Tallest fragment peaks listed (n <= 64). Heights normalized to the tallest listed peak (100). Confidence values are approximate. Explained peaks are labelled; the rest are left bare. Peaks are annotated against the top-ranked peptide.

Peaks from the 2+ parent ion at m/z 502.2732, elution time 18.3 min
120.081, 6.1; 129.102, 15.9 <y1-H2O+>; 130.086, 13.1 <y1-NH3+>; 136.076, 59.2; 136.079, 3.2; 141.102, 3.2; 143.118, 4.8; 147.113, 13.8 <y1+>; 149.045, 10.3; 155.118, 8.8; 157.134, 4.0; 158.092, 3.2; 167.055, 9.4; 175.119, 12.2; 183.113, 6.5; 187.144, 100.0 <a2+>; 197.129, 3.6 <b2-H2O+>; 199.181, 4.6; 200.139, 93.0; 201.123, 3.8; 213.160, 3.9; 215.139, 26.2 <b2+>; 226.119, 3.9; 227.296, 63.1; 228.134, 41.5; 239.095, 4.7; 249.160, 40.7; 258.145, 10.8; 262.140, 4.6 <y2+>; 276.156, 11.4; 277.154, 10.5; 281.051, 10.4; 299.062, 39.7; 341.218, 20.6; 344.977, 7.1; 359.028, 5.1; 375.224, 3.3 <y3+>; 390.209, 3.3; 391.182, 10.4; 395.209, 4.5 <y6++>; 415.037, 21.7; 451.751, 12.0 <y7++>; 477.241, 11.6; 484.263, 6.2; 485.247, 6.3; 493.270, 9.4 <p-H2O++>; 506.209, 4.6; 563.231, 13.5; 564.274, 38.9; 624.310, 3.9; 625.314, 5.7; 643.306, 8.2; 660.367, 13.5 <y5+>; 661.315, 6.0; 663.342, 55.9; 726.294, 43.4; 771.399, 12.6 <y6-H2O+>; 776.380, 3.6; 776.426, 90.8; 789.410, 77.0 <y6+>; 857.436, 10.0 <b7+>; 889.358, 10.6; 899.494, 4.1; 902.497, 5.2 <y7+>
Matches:
* TLEERLDK (probable, 85%)
* TIEELRDK (unlikely, 15%)
The evidence is split between these peptides.
Chemical formula: C42H74N12O16
Calculated monoisotopic mass: 1002.5346 Da
Termini: one end was not made by the enzyme
Residues the ladder does not order: E4-R5

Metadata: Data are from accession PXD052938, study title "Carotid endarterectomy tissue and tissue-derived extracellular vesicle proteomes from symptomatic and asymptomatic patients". The origin of the sample is Homo sapiens. Digestion protease: trypsin. Which instrument and fragmentation? Orbitrap Exploris 480 and HCD.